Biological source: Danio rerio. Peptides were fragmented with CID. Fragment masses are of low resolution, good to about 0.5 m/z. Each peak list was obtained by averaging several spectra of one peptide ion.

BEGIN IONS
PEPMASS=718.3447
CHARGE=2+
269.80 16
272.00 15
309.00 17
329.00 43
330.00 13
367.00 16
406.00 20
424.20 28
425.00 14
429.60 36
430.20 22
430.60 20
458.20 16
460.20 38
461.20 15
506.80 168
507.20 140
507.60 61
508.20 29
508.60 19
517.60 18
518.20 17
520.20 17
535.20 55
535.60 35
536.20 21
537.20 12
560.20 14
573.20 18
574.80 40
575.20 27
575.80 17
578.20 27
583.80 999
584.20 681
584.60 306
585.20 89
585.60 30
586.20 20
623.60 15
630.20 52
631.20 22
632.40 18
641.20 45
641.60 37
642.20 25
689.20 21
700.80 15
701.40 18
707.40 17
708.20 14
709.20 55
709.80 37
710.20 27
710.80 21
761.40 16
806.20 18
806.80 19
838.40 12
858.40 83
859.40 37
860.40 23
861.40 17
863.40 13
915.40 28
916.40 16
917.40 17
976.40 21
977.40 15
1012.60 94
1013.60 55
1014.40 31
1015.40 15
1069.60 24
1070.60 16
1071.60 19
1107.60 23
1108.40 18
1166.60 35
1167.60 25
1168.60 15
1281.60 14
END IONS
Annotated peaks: 329.00 y3 +GPR, 460.20 y4 +M, 630.20 y6 +GL, 858.40 y8 +PM, 915.40 y9 +G, 1012.60 y10 +P, 506.80 y10^2, 1069.60 y11 +G, 535.20 y11^2, 1166.60 y12 +P, 583.80 y12^2, 424.20 b5, 578.20 b7 +PG, 976.40 b11, 1107.60 b12 +M, 406.00 b5-H2O, 461.20 y4 isotope, 631.20 y6 isotope, 859.40 y8 isotope, 916.40 y9 isotope, 977.40 b11 isotope, 1013.60 y10 isotope, 1070.60 y11 isotope, 1108.40 b12 isotope, 1167.60 y12 isotope
Top candidate: GPDPGPGPMGLMGPR
Posterior probability: 0.99
Elemental formula: C61H98N18O18S2
Share of listed intensity explained: 45%
Cleavages seen: 8 of 14
Order taken from the database: G1-D3, P8-M9, G10-L11, G13-R15